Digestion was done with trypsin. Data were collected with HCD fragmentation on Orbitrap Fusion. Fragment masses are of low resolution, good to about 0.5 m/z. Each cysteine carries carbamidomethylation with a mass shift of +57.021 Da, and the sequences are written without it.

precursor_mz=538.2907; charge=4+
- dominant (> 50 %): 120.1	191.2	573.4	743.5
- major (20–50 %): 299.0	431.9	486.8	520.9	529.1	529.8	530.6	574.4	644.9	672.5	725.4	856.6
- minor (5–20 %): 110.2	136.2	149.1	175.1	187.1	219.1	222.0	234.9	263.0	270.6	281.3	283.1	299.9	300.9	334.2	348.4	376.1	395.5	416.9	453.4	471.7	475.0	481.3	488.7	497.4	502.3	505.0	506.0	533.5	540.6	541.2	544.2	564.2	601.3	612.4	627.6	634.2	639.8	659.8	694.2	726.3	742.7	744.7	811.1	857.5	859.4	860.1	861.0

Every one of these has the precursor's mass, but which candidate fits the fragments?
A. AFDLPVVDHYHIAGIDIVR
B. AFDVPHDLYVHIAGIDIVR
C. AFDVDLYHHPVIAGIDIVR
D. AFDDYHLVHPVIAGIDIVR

B fits best. Count the b and y ions that match: 15 for A, 19 for B, 15 for C and 13 for D.

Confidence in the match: 0.99
What each peak is: {"573.4": "y15^3", "120.1": "F immonium", "743.5": "y7", "191.2": "a2", "529.8": "b9^2", "520.9": "b9-H2O^2", "672.5": "y6", "856.6": "y8", "110.2": "H immonium", "744.7": "y7 13C", "497.4": "y9^2", "811.1": "y14^2", "334.2": "b3", "219.1": "b2", "175.1": "y1", "502.3": "y4", "857.5": "y8 13C", "742.7": "y13^2", "136.2": "Y immonium"}